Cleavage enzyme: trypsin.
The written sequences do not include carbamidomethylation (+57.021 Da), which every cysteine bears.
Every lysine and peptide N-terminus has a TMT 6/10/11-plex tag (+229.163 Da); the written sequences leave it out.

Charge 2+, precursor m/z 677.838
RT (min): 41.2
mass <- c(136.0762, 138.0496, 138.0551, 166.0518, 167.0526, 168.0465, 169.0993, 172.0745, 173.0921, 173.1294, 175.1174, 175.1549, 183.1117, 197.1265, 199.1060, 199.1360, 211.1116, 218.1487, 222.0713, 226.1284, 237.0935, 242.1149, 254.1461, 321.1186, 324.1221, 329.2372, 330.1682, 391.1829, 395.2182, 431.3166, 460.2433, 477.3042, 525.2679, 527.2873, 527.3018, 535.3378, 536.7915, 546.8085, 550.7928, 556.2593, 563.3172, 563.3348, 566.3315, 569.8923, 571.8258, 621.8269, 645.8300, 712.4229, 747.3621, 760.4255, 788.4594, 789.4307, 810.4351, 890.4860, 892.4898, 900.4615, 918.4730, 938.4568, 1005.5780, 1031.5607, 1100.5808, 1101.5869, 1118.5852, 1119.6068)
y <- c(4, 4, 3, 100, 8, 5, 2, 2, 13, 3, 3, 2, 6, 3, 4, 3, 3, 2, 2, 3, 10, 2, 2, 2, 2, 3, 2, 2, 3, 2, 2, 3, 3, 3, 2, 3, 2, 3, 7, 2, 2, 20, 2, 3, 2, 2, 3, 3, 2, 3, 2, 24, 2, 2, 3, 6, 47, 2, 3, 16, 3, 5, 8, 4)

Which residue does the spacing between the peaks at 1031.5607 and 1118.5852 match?
They sit 87.0245 apart, and that matches serine (S) (residue mass 87.0320).

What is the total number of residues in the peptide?
Length: 10 residues.

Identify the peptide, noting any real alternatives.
{"VFSPEEISAM[Oxidation]": "very high, 99%"}

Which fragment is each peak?
y1	166.0518
y2-CH4SO	173.0921
y2	237.0935
y3	324.1221
b1	329.2372
a3	535.3378
PEEIS internal	556.2593
b3	563.3348
b5	789.4307
b6-H2O	900.4615
b6	918.4730
b7	1031.5607
b8-H2O	1100.5808
b8	1118.5852